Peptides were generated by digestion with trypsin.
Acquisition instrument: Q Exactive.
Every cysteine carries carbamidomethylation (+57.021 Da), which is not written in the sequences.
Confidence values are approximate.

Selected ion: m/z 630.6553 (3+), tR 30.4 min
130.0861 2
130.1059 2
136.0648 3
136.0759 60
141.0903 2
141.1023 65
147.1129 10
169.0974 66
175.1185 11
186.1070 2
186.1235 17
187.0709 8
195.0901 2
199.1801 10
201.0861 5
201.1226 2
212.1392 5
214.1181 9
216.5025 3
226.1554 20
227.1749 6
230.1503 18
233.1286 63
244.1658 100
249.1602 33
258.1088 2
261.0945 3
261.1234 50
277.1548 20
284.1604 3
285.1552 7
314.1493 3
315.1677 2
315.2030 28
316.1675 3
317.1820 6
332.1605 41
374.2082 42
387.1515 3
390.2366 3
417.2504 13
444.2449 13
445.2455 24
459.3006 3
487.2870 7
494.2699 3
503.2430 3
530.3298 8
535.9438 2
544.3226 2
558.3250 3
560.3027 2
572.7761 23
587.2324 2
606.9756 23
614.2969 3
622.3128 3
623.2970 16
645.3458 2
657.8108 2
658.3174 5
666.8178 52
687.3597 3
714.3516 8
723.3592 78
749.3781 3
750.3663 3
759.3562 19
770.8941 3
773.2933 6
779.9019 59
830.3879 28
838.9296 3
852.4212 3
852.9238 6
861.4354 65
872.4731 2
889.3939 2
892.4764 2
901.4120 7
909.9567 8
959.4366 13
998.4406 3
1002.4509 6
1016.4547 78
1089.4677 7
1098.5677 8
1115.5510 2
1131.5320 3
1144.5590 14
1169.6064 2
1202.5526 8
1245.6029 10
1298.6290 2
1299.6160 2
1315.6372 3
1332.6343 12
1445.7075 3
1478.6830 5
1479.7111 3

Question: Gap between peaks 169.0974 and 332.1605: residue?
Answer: A residue mass of 163.0633, that of tyrosine (Y), matches the observed gap of 163.0631.

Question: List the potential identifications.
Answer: {"APYLLSTKGEAEGEEAPK": "almost certain, 99%"}

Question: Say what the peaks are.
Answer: y(1) = 147.1129, y(2) = 244.1658, y(3) = 315.2030, y(4) = 444.2449, y(7) = 759.3562, y(8) = 830.3879, y(9) = 959.4366, y(10) = 1016.4547, y(11) = 1144.5590, y(11)^2 = 572.7761, y(12) = 1245.6029, y(12)^2 = 623.2970, y(13) = 1332.6343, y(13)^2 = 666.8178, y(14) = 1445.7075, y(14)^2 = 723.3592, y(15)^2 = 779.9019, y(16)^2 = 861.4354, y(17)^2 = 909.9567, y(17)^3 = 606.9756, b(2) = 169.0974, b(3) = 332.1605, b(4) = 445.2455, b(5) = 558.3250, y(1)-NH3 = 130.0861, y(2)-H2O = 226.1554, y(10)-H2O = 998.4406, y(12)-H2O^2 = 614.2969, y(13)-H2O^2 = 657.8108, y(14)-H2O^2 = 714.3516, y(15)-H2O^2 = 770.8941, y(16)-H2O^2 = 852.4212, y(16)-NH3^2 = 852.9238, b(3)-H2O = 314.1493, b(12)-NH3^2 = 622.3128, a(2) = 141.1023, a(4) = 417.2504, internal-KG = 186.1235, internal-GE = 187.0709, internal-LL-CO = 199.1801, internal-EA = 201.0861, internal-LS = 201.1226, internal-TK-H2O = 212.1392, internal-LL = 227.1749, internal-TK = 230.1503, internal-PY-CO = 233.1286, internal-YL-CO = 249.1602, internal-GEA = 258.1088, internal-PY = 261.1234, internal-YL = 277.1548, internal-KGE = 315.1677, internal-STK = 317.1820, internal-PYL = 374.2082, internal-GEAE = 387.1515, internal-YLL = 390.2366, immonium Y = 136.0759